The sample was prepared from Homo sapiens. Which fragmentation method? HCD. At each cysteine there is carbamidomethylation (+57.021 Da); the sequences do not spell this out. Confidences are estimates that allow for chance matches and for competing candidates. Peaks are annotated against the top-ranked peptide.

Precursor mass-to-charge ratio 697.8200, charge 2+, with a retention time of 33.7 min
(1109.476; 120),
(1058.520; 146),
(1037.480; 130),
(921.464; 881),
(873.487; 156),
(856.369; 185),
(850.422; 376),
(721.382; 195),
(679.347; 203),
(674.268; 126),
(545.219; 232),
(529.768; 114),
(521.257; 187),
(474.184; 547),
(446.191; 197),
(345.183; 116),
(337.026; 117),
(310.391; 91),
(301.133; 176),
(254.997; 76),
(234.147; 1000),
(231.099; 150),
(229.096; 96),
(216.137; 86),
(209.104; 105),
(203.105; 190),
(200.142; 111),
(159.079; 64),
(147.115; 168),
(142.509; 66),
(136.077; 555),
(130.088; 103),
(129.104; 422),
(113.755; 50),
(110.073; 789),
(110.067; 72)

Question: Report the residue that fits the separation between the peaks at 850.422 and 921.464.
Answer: A gap of 71.042 fits alanine (A), residue mass 71.037.

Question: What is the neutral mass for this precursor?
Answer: The neutral mass is 1393.625 Da, from (m/z − 1.00728) × 2.

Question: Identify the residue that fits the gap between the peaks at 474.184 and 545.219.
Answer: With a residue mass of 71.037, alanine (A) matches the gap of 71.035.

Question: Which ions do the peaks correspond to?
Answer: 147.115 (y1) | 234.147 (y2) | 521.257 (y5) | 721.382 (y7) | 850.422 (y8) | 921.464 (y9) | 1058.520 (y10) | 529.768 (y10(2+)) | 474.184 (b3) | 545.219 (b4) | 674.268 (b5) | 129.104 (y1-18) | 130.088 (y1-17) | 216.137 (y2-18) | 345.183 (y3-18) | 856.369 (b7-18) | 446.191 (a3) | 159.079 (SA internal) | 209.104 (HA internal) | 301.133 (YH internal) | 110.073 (imm(H)) | 136.077 (imm(Y))

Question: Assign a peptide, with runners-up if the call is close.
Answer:
1. (ac)-MYHAESISAESK (99%)

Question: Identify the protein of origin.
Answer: SLIT-ROBO Rho GTPase-activating protein 1 (SRGAP1, Q7Z6B7), residues 170 to 181 (other genes whose proteins hold it: 1).

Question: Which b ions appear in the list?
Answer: b3, b4 and b5.

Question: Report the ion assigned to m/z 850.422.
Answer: m/z 850.422 corresponds to y8, i.e. the last 8 residues (ESISAESK), charge 1+.

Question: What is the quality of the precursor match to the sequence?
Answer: The error is +5.1 ppm, given a calculated m/z of 697.8165.